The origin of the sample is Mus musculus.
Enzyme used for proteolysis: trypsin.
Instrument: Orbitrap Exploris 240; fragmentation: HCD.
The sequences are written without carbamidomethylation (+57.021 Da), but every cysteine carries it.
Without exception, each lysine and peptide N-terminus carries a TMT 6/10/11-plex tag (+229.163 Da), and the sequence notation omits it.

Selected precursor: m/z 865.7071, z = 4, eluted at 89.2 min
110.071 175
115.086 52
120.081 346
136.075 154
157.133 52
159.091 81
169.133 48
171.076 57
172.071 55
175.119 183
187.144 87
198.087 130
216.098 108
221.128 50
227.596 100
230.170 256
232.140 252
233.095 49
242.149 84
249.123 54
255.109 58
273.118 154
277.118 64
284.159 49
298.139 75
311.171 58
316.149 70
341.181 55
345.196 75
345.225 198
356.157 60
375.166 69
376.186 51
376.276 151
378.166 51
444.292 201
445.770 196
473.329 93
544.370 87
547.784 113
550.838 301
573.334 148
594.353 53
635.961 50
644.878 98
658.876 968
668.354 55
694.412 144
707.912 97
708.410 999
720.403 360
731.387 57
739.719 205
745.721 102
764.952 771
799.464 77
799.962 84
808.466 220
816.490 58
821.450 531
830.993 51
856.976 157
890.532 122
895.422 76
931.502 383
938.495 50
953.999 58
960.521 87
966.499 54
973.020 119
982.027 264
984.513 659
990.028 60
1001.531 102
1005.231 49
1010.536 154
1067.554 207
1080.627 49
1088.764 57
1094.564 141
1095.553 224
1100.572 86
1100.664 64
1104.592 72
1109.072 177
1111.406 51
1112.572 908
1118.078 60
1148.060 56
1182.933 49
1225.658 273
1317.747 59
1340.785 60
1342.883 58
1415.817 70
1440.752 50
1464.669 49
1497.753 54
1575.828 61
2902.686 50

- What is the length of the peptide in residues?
  It contains 27 residues.

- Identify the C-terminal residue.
  R, arginine.

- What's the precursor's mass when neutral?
  Evaluating 4 × (m/z − 1.00728) gives 3458.799 Da.

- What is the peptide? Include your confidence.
  * DSTKPISEVLSDMTGNTIQYTFEVIGR - 99%

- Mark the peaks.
  708.410 -> b9++ | 658.876 -> b8++ | 1112.572 -> y9 | 764.952 -> b10++ | 984.513 -> y8 | 821.450 -> y7 | 931.502 -> b13++ | 720.403 -> y6 | 120.081 -> imm. F | 550.838 -> b6++ | 1225.658 -> y10 | 982.027 -> b14++ | 230.170 -> cleaved tag | 232.140 -> y2 | 1095.553 -> y9-NH3 | 808.466 -> b11++ | 1067.554 -> b16++ | 444.292 -> y4 | 345.225 -> y3 | 445.770 -> b4++ | 175.119 -> y1 | 1109.072 -> b17-H2O++ | 856.976 -> b12-H2O++ | 136.075 -> imm. Y | 1010.536 -> b15++ | 273.118 -> int(TGN) | 573.334 -> y5 | 1094.564 -> y9-H2O | 198.087 -> int(NT-H2O) | 890.532 -> b4 | 973.020 -> b14-H2O++ | 547.784 -> y9-H2O++ | 216.098 -> int(NT) | 1001.531 -> b15-H2O++ | 799.962 -> b11-NH3++ | 242.149 -> int(IQ) | 799.464 -> b11-H2O++ | 298.139 -> int(SEV-H2O) | 345.196 -> b1 | 1415.817 -> b9 | 316.149 -> int(SEV) | 277.118 -> int(FE) | 1100.664 -> b6 | 1118.078 -> b17++ | 255.109 -> int(TGN-H2O) | 172.071 -> int(GN) | 249.123 -> int(TF) | 966.499 -> y8-H2O | 594.353 -> b7++ | 378.166 -> int(TFE) | 376.186 -> int(FEV) | 1440.752 -> y12 | 221.128 -> int(TF-CO) | 233.095 -> int(MT)

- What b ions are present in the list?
  b1, b4, b6, b7, b8, b9, b10, b11, b13, b14, b15, b16 and b17.